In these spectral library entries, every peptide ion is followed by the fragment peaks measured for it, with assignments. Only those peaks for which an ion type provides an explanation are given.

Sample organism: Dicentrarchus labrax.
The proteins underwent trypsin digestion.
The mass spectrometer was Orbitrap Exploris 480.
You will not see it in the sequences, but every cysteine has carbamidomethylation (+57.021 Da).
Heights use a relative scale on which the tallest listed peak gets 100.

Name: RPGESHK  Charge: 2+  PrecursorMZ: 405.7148
129.102,100 "y1-H2O"
130.086,44 "y1-NH3"
147.113,65 "y1"
197.104,3 "internal SH-CO"
225.099,7 "internal SH"
254.162,4 "b2"
266.162,6 "y2-H2O"
284.172,8 "y2"
318.664,54 "y6-H2O++"
323.656,6 "b6-H2O++"
327.665,5 "y6++"
332.662,20 "b6++"
353.193,4 "y3-H2O"
371.199,7 "y3"
396.710,96 "p-H2O++"
412.230,6 "a4"
440.224,21 "b4"
499.260,11 "a5"
509.248,9 "b5-H2O"
510.234,5 "b5-NH3"
527.258,47 "b5"
557.267,4 "y5"
636.321,42 "a6"
646.315,6 "b6-H2O"
647.294,8 "b6-NH3"
654.319,14 "y6"
664.318,65 "b6"
Reliability: high

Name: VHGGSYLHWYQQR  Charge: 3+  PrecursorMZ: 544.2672
136.076,32 "immonium Y"
158.092,7 "y1-NH3"
159.093,19 "immonium W"
175.119,31 "y1"
202.082,5 "internal GGS"
209.140,23 "a2"
237.135,54 "b2"
303.178,5 "y2"
365.144,6 "internal GGSY"
382.180,5 "y5-NH3++"
426.210,7 "b8++"
431.235,13 "y3"
459.223,31 "y6++"
511.244,59 "y12+++"
594.300,56 "y4"
601.271,11 "b6"
631.809,5 "y9-H2O++"
669.326,7 "y10++"
697.834,56 "y11++"
714.359,15 "b7"
763.346,8 "y5-NH3"
766.369,8 "y12++"
780.380,100 "y5"
917.439,44 "y6"
1030.524,9 "y7"
Reliability: high

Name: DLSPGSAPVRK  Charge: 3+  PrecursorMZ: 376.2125
127.086,4 "internal PG-CO"
129.102,8 "y1-H2O"
130.087,3 "y1-NH3"
147.113,6 "y1"
155.082,10 "internal PG"
157.097,17 "internal SP-CO"
185.092,9 "internal SP"
201.124,100 "a2"
211.108,2 "b2-H2O"
224.103,7 "internal SPG-H2O"
229.119,19 "b2"
242.114,9 "internal SPG"
250.171,8 "y4++"
271.165,7 "y8+++"
285.690,2 "y5++"
303.214,1 "y2"
313.151,3 "internal PGSA"
316.150,3 "b3"
329.148,2 "internal SPGS"
357.717,5 "y7++"
397.238,7 "y8-H2O++"
402.283,3 "y3"
406.243,38 "y8++"
440.754,3 "y9-H2O++"
449.759,14 "y9++"
482.305,2 "y4-NH3"
499.336,30 "y4"
570.373,10 "y5"
657.406,15 "y6"
696.418,3 "y7-H2O"
697.404,2 "y7-NH3"
714.427,39 "y7"
811.478,2 "y8"
Reliability: high